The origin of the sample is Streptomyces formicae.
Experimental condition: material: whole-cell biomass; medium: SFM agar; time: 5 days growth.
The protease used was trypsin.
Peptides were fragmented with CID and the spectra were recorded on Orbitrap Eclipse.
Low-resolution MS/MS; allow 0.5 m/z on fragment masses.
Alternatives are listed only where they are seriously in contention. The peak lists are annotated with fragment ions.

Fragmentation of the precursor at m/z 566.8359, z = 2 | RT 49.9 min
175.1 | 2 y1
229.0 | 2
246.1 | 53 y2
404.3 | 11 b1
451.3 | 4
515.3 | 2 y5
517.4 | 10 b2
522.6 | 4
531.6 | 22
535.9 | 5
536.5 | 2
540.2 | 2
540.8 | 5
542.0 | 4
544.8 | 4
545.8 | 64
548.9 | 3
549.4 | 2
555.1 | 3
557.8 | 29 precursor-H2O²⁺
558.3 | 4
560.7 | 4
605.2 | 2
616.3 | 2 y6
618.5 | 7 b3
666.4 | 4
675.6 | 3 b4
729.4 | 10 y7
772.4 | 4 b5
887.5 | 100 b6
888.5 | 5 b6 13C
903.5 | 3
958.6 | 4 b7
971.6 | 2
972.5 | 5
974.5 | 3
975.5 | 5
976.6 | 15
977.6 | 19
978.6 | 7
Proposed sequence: [TMTpro]-VITGPDAR 99%
Modifications: a TMTpro tag on the N-terminus
Chemical formula: C43[13C]7H86N12[15N]2O15
Error: -0.0 ppm
Bond coverage: 7 of 7
Protein's organism: Streptomyces formicae
Stretches of unproven order: none